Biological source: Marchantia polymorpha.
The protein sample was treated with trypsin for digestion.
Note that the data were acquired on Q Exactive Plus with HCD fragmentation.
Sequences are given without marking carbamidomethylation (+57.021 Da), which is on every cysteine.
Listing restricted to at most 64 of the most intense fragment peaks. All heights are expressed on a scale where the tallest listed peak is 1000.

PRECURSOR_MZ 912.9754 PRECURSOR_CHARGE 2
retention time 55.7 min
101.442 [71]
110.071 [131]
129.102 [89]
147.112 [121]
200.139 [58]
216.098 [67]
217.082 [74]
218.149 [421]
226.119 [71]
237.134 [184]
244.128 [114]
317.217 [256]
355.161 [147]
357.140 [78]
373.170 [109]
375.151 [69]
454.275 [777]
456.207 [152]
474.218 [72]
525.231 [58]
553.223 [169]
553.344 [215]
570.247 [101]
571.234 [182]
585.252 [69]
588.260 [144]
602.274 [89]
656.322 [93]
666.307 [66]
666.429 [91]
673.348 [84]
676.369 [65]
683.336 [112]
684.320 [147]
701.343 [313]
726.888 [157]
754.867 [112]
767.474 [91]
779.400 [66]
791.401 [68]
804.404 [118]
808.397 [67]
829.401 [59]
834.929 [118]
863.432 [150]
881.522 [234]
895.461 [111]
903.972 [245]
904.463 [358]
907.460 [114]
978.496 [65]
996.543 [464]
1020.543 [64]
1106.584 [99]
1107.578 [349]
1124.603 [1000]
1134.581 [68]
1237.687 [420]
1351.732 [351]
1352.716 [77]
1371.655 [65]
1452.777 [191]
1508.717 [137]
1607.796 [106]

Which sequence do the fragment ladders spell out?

The 2+ precursor at m/z 912.9754 corresponds to a neutral mass of 1823.936 Da.

From the C-terminus, the y series, with water plus one proton (19.018) as its origin:
y1 147.112: +128.094 = K
y2 218.149: +71.037 = A
y3 317.217: +99.068 = V
y4 454.275: +137.058 = H
y5 553.344: +99.069 = V
y6 666.429: +113.085 = L/I
y7 767.474: +101.045 = T
y8 881.522: +114.048 = N
y9 996.543: +115.021 = D
y10 1124.603: +128.060 = Q
y11 1237.687: +113.084 = L/I
y12 1351.732: +114.045 = N
y13 1452.777: +101.045 = T
MH+ - last y ion: 372.17 = a gap consistent with W + W

Starting from a proton (1.007), the b series reads from the N-terminus:
b? 244.128: +243.121 = a mass that would fit D + K, or G + W, or R + S
b? 373.170: +129.042 = E
b? 474.218: +101.048 = T
b? 588.260: +114.042 = N
b? 701.343: +113.083 = L/I
b? 829.401: +128.058 = Q
b? 1508.717: +679.316 = residues not identified by this step
b? 1607.796: +99.079 = V
Subtracting water and the last b ion from MH+: 199.14 = a mass that would fit A + K

Together the steps give [gap 243.121]ETNLQDNTLVHVAK, with each open stretch written as its mass. Any L could be I.

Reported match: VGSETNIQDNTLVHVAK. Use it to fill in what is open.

VGS weighs 243.122, for the gap of 243.121.
The whole peptide comes to 1823.938 Da, against 1823.936 measured.

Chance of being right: 0.99
Fragment annotation:
imm H: 110.071
a2: 129.102
y1: 147.112
y2-H2O: 200.139
int(TN): 216.098
int(SE): 217.082
y2: 218.149
b3-H2O: 226.119
int(VH): 237.134
b3: 244.128
y3: 317.217
b4-H2O: 355.161
b4: 373.170
int(GSET): 375.151
y4: 454.275
b5-H2O: 456.207
b5: 474.218
y5: 553.344
b6-H2O: 570.247
b6-NH3: 571.234
b6: 588.260
y6: 666.429
a7: 673.348
y12^2+: 676.369
b7-H2O: 683.336
b7-NH3: 684.320
b7: 701.343
y13^2+: 726.888
b14^2+: 754.867
y7: 767.474
b15^2+: 804.404
b8: 829.401
y15^2+: 834.929
y16^2+: 863.432
y8: 881.522
parent-H2O^2+: 903.972
parent-NH3^2+: 904.463
y9: 996.543
y10-H2O: 1106.584
y10-NH3: 1107.578
y10: 1124.603
y11: 1237.687
y12: 1351.732
y13: 1452.777
b14: 1508.717
b15: 1607.796